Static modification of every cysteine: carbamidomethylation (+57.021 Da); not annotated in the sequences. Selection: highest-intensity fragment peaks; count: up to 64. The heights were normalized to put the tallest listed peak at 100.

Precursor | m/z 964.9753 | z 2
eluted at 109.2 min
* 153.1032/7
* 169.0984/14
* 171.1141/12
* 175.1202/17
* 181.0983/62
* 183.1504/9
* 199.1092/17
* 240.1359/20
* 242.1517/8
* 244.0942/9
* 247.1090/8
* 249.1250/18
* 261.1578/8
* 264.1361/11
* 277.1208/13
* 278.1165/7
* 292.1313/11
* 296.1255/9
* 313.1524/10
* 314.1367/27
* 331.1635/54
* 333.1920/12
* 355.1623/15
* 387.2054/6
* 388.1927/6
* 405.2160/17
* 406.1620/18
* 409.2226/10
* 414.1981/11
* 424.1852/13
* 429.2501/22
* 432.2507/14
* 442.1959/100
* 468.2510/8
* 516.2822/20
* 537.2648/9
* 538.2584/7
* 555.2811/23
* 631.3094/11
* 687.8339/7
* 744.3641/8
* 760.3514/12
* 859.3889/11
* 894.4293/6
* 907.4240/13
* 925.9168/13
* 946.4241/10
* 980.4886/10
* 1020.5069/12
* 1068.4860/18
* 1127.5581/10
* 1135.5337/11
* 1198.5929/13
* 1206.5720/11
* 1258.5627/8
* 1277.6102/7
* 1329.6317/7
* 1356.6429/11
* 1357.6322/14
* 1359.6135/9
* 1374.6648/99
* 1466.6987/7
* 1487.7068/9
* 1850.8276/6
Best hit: [Acetyl]-VGDQLPAADLFEDSPANK
P(correct): 50%
Measured neutral mass: 1927.936 Da
Peak labels: y2+ = 261.16, y4+ = 429.25, y5+ = 516.28, y6+ = 631.31, y7+ = 760.35, y8+ = 907.42, y9+ = 1020.51, y10+ = 1135.53, y11+ = 1206.57, y12+ = 1277.61, y13+ = 1374.66, y13++ = 687.83, y17++ = 894.43, b2+ = 199.11, b3+ = 314.14, b4+ = 442.20, b5+ = 555.28, y13-H2O+ = 1356.64, y13-NH3+ = 1357.63, b2-H2O+ = 181.10, b3-H2O+ = 296.13, b4-H2O+ = 424.19, b5-H2O+ = 537.26, b5-NH3+ = 538.26, a2+ = 171.11, a4+ = 414.20, int. PA = 169.10, int. PAA = 240.14, int. QL = 242.15, int. DQ = 244.09, int. FE-CO = 249.13, int. FE = 277.12, int. PAAD = 355.16, int. PAADL = 468.25

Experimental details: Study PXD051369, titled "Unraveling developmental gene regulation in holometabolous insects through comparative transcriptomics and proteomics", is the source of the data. Source organism: Bombyx mori. Experimental condition: material: whole animal; time: egg, freshly laid (white); stage: egg. Protein digestion was performed with trypsin. The measurements used Orbitrap Exploris 480 as the mass spectrometer and HCD for fragmentation.